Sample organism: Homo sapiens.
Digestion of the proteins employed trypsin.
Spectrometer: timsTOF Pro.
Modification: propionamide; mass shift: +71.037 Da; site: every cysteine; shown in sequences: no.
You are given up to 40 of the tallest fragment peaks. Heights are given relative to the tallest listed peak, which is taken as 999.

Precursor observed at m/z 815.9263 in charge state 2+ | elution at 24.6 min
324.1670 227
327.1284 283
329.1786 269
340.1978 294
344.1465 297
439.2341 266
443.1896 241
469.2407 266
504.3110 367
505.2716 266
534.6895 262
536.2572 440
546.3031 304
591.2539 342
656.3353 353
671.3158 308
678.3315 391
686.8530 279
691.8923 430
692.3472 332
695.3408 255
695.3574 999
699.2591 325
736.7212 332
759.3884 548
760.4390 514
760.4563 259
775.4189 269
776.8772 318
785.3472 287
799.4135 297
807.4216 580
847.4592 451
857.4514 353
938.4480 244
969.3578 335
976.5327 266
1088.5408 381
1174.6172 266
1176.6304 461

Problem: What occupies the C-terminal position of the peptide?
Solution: It is lysine (K).

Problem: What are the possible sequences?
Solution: LQSQAQQSGAQQTKK
Estimated probability: 99%

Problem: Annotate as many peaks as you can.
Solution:
| m/z | ion |
|---|---|
| 329.1786 | b3 |
| 439.2341 | b4-H2O |
| 504.3110 | y4 |
| 656.3353 | b6 |
| 686.8530 | y13-NH3++ |
| 695.3574 | y13++ |
| 759.3884 | y14++ |
| 760.4390 | y7 |
| 807.4216 | precursor-NH3++ |
| 847.4592 | y8 |
| 1174.6172 | y11 |

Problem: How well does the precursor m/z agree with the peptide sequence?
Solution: Using the theoretical m/z of 815.9290, one obtains an error of -3.3 ppm.

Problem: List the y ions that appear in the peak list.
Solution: y4, y7, y8, y11, y13 and y14.